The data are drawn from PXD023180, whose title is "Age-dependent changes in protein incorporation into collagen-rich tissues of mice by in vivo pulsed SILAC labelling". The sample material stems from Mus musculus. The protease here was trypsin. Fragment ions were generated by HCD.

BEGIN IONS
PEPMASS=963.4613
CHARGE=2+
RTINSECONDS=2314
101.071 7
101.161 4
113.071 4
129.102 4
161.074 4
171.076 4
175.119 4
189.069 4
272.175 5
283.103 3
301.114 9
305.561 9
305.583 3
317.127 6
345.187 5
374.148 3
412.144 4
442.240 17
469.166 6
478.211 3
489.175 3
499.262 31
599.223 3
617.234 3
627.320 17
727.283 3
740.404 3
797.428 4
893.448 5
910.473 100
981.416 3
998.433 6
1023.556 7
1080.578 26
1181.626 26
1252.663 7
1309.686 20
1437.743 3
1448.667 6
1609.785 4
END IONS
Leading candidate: GMQGDQGATGLP(ox)GIQGPP(ox)GR (fair)
Observed mass: 1924.908 Da
Fragment assignments: {"101.071": "imm(Q)", "161.074": "a2", "171.076": "internal-P(ox)G", "175.119": "y1", "189.069": "b2", "301.114": "internal-QGD", "317.127": "b3", "345.187": "y3", "374.148": "b4", "442.240": "y4", "489.175": "b5", "499.262": "y5", "599.223": "b6-H2O", "617.234": "b6", "627.320": "y6", "727.283": "b8-H2O", "740.404": "y7", "797.428": "y8", "893.448": "y9-NH3", "910.473": "y9", "998.433": "b11-H2O", "1023.556": "y10", "1080.578": "y11", "1181.626": "y12", "1252.663": "y13", "1309.686": "y14", "1437.743": "y15", "1609.785": "y17"}